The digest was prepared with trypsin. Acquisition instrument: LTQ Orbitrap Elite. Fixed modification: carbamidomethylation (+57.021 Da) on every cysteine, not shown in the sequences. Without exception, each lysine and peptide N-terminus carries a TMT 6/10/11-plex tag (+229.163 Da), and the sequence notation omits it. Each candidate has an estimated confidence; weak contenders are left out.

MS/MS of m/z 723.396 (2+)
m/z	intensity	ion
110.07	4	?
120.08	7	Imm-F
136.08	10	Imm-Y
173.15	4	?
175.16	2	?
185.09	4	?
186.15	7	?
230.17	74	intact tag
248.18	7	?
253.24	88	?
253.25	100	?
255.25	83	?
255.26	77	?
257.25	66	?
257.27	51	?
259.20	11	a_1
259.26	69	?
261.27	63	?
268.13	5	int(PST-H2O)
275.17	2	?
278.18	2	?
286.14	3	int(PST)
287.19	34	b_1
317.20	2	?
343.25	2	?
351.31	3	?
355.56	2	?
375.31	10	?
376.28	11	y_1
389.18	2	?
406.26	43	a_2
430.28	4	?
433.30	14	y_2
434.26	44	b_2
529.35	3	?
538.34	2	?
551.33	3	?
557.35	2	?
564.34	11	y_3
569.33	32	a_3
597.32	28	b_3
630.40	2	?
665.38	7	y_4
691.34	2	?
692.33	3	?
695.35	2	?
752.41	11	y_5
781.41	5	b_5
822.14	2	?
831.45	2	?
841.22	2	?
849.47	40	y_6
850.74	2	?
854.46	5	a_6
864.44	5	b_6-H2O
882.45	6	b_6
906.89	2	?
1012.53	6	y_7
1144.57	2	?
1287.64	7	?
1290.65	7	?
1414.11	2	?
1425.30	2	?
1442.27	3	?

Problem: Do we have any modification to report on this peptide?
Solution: The answer is no.

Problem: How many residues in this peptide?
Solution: Peptide length = 9 residues.

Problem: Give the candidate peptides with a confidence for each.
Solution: GFYPSTMGK
Conf.: confident

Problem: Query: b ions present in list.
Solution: b1, b2, b3, b5 and b6.

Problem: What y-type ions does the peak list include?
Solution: y1, y2, y3, y4, y5, y6 and y7.